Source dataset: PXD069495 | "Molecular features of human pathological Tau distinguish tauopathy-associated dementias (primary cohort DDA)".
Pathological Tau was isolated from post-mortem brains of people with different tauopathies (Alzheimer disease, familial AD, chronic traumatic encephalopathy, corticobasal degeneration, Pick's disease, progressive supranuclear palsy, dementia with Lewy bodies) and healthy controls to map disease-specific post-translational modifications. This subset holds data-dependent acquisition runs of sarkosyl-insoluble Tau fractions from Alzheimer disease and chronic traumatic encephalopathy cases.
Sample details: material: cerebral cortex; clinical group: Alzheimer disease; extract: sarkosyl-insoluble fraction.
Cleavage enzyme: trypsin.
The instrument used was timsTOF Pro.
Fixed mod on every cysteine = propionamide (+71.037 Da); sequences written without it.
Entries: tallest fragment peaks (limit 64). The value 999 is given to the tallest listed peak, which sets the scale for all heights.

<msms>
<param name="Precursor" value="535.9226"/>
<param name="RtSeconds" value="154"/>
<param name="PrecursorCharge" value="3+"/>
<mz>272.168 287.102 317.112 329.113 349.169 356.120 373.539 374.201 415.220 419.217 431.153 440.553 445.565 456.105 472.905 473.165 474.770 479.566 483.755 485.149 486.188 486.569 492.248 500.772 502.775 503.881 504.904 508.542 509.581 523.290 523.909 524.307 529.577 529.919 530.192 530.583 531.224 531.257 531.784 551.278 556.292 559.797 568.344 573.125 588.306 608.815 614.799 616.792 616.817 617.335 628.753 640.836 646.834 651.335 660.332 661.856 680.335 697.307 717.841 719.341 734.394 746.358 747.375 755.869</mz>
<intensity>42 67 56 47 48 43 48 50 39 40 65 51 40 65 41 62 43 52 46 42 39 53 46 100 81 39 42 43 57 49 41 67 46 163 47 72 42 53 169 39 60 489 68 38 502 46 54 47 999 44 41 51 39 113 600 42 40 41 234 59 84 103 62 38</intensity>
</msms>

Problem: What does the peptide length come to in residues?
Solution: Its length is 19 residues.

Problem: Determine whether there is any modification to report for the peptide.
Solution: No modifications to list.

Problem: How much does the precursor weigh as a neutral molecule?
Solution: 1604.746 Da, calculated as (m/z − 1.00728) × 3.

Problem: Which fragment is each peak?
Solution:
272.168	y2+
734.394	y7+
502.775	y10++
559.797	y12++
588.306	y13++
616.817	y14++
660.332	y15++
717.841	y16++
746.358	y17++
287.102	b4+
431.153	b6+
551.278	y12-NH3++
651.335	y15-H2O++
356.120	b5-H2O+
529.919	parent-H2O+++
317.112	internal GGDS

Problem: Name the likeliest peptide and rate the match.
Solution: GGGDSGGGGGGRPNPGPPR - confident

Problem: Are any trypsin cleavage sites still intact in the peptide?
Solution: None were missed.

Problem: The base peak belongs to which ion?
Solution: m/z 616.817 represents y14++, namely the last 14 residues (GGGGGGRPNPGPPR), charge 2+.